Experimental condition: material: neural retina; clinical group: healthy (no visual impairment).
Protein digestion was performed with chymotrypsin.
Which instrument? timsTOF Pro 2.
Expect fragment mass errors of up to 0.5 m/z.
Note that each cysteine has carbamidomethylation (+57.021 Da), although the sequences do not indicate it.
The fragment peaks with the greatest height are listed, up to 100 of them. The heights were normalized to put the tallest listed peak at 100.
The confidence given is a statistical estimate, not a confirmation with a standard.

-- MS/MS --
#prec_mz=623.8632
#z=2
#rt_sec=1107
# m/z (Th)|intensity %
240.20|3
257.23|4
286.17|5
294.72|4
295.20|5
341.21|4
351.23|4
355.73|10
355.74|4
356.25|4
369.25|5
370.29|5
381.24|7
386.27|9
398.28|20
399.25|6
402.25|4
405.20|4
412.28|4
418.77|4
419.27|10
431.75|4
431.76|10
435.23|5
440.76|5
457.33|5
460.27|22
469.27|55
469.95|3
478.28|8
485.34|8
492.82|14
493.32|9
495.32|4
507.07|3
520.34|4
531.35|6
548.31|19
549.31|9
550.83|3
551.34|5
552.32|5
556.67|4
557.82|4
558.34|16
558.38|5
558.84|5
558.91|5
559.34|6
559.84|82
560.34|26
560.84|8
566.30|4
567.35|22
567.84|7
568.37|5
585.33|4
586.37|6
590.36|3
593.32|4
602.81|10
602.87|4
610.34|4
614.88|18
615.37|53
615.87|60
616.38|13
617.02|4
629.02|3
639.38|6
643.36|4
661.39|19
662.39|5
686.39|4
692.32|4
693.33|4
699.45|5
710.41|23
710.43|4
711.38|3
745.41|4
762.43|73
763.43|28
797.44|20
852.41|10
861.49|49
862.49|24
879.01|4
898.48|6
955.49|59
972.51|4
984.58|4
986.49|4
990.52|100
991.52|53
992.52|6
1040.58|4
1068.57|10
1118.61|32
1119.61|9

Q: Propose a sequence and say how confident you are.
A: KKEVTLERML, 99%

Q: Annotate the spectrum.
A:
240.20  b2-NH3
257.23  b2
369.25  b3-NH3
386.27  b3
402.25  y3-NH3
419.27  y3
457.33  a4
485.34  b4
492.82  b8++
548.31  y4
549.31  y4 iso1
558.34  a5 or b9++
559.84  y9++
586.37  b5
614.88  prec-H2O++
643.36  y5-H2O
661.39  y5
662.39  y5 iso1
699.45  b6
745.41  y6-NH3
762.43  y6
763.43  y6 iso1
861.49  y7
862.49  y7 iso1
972.51  y8-H2O
984.58  b8
990.52  y8
991.52  y8 iso1
1118.61  y9
1119.61  y9 iso1

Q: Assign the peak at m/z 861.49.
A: The signal at m/z 861.49 is annotated y7: the last 7 residues (VTLERML), charge 1+.

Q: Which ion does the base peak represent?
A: m/z 990.52 is identified as y8, representing the last 8 residues (EVTLERML), charge 1+.

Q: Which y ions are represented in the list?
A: y3, y4, y5, y6, y7, y8 and y9.

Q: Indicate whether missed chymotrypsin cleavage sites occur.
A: Yes, 1: after L6.